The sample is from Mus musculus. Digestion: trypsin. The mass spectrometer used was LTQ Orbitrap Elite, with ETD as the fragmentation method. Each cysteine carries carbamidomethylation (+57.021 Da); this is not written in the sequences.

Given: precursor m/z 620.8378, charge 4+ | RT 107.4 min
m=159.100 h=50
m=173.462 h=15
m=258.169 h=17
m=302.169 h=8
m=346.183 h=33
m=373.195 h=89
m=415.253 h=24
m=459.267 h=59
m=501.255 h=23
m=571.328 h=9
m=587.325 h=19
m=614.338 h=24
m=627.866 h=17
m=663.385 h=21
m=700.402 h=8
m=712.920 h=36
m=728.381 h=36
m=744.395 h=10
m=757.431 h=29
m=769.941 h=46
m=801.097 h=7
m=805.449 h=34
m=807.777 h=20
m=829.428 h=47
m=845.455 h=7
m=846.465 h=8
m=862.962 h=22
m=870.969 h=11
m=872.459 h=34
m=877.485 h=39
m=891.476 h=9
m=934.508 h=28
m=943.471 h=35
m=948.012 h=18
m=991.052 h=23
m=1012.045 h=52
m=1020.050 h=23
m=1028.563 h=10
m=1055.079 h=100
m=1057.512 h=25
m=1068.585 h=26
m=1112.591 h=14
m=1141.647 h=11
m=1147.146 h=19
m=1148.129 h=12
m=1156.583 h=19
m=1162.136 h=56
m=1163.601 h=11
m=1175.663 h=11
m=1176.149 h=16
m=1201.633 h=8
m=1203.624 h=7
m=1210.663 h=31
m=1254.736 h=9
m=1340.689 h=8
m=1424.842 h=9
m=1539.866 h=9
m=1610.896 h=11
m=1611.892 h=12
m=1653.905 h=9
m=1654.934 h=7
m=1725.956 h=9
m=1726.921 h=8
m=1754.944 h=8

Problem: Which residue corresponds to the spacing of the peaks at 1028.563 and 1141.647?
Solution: The gap is 113.084, which matches leucine or isoleucine (L/I), residue mass 113.084.

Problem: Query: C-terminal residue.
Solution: R, that is, arginine.

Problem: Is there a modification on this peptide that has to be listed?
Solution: No modification to report.

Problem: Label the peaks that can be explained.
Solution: y6 (744.40), z1 +R (159.10), z2 +V (258.17), z3 +D (373.20), z4 +Q (501.26), z5 +L (614.34), z6 +N (728.38), z7 +T (829.43), z8 +N (943.47), z9 +N (1057.51), z10 +V (1156.58), z14^2 (805.45), z15^2 +D (862.96), z16^2 +G (891.48), z17^2 +I (948.01), z18^2 +Q (1012.05), z19^2 +L (1068.59), c3 +DGR (346.18), c4 +L (459.27), c5 +Q (587.33), c7 +IG (757.43), c8 +D (872.46), c9 +R (1028.56), c10 +L (1141.65), c10^2 (571.33), c11 +L (1254.74), c11^2 (627.87), c12^2 +A (663.39), c13 +V (1424.84), c13^2 (712.92), c14^2 +N (769.94), c16^2 +NT (877.49), c17^2 +N (934.51), c18^2 +L (991.05), c19^2 +Q (1055.08), c20^2 +D (1112.59), c21^2 +V (1162.14), z14+H (1610.90), z14+H M+1 (1611.89)

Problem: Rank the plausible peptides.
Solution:
* DGRLQIGDRLLAVNNTNLQDVR - 99%

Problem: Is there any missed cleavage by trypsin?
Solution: 2 skipped, after R3 and R9.